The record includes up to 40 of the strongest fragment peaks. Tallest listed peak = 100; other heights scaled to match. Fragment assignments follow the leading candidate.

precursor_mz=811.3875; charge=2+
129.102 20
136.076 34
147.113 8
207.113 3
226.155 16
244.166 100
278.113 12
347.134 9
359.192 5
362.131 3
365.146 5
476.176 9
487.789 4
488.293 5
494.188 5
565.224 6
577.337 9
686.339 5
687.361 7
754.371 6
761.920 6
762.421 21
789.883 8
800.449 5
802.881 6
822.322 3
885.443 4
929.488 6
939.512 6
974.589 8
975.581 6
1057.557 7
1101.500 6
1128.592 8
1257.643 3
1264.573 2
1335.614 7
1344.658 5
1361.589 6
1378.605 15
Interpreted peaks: y1 at 147.11 | y2 at 244.17 | y3 at 359.19 | y6 at 687.36 | y7 at 800.45 | y8 at 929.49 | y9 at 1057.56 | y10 at 1128.59 | y11 at 1257.64 | y12 at 1344.66 | y13^2 at 754.37 | b2 at 278.11 | b3 at 365.15 | b4 at 494.19 | b5 at 565.22 | b7 at 822.32 | b12 at 1378.61 | y1-H2O at 129.10 | y2-H2O at 226.16 | b3-H2O at 347.13 | b4-H2O at 476.18 | b12-NH3 at 1361.59 | precursor-NH3^2 at 802.88 | immonium Y at 136.08
Likeliest peptide: (+43.01)-AYSEAQEIAEKDPK - 85%
Modified residues: carbamylation on the N-terminus; Molecular formula: C69H108N18O27; Precursor error: -1.7 ppm; Share of listed intensity explained: 75%; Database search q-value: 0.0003; Source protein: 14-3-3 domain-containing protein (NEMVEDRAFT_v1g184113, A7S0E0); Observed mass: 1620.760 Da; Residues the ladder does not order: A9-K11

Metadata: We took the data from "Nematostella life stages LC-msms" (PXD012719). Material from Nematostella vectensis was analysed. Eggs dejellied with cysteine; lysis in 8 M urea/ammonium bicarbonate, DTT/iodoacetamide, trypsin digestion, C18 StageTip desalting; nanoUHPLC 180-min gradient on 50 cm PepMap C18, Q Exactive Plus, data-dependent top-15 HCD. The enzyme used for digestion was trypsin. The technique used to fragment the peptides was HCD.